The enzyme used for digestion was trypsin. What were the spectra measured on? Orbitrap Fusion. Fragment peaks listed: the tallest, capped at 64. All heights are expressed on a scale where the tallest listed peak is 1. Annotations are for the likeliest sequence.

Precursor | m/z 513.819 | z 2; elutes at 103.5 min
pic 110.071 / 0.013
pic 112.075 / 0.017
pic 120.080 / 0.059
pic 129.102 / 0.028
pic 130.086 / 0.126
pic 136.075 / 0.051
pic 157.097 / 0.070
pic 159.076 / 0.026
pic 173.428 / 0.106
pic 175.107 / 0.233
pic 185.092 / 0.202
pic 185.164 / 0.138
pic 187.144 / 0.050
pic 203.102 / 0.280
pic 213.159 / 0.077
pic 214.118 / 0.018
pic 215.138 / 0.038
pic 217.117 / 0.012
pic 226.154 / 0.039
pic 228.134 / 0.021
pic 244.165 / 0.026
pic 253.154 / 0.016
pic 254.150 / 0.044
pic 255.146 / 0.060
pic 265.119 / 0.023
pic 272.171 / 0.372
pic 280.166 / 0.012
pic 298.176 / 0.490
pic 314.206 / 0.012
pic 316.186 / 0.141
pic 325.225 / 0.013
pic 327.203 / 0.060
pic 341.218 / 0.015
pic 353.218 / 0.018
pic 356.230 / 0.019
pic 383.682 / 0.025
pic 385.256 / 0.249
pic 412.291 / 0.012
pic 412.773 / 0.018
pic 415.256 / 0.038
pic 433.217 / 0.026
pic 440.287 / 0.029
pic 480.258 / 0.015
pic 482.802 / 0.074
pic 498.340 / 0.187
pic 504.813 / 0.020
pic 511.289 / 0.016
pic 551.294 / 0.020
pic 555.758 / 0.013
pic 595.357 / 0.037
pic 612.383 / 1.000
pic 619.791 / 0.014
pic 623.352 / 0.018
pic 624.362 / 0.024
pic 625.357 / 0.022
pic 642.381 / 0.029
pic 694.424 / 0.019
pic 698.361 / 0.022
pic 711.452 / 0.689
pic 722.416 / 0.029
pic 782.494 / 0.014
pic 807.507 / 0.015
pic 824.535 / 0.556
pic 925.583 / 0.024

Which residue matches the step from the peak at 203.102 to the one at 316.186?
The spacing of 113.084 matches leucine or isoleucine (L/I), whose residue mass is 113.084.

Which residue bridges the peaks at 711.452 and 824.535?
A residue mass of 113.084, that of leucine or isoleucine (L/I), matches the observed gap of 113.083.

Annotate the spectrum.
612.383 [y5]; 711.452 [y6]; 824.535 [y7]; 298.176 [b3-H2O]; 272.171 [y2]; 203.102 [b2]; 385.256 [y3]; 175.107 [a2]; 185.092 [b2-H2O]; 498.340 [y4]; 316.186 [b3]; 185.164 [internal LV-CO]; 213.159 [internal LV]; 255.146 [y2-NH3]; 327.203 [internal LVN]; 187.144 [internal TL-CO]; 415.256 [b4]; 215.138 [internal TL]; 595.357 [y5-NH3]; 440.287 [internal LVNL]; 642.381 [b6]; 925.583 [y8]; 625.357 [b6-NH3]; 228.134 [internal NL]; 504.813 [precursor-H2O 2+]; 694.424 [y6-NH3]; 356.230 [y6 2+]; 412.773 [y7 2+]; 214.118 [internal VN]; 511.289 [b5-H2O]; 341.218 [internal NLI]; 807.507 [y7-NH3]; 314.206 [internal TLV]

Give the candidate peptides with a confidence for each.
TTLVNLIPR (prob. 99%)

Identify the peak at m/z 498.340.
It is y4 at m/z 498.340: the last 4 residues (LIPR), charge 1+.

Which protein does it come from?
ABC-type multidrug transport system fused ATPase/permease subunit (ABID13_000291, A0A3E2VFQ1, Enterocloster citroniae), residues 374 to 382; it is shared, with other genes numbering 1.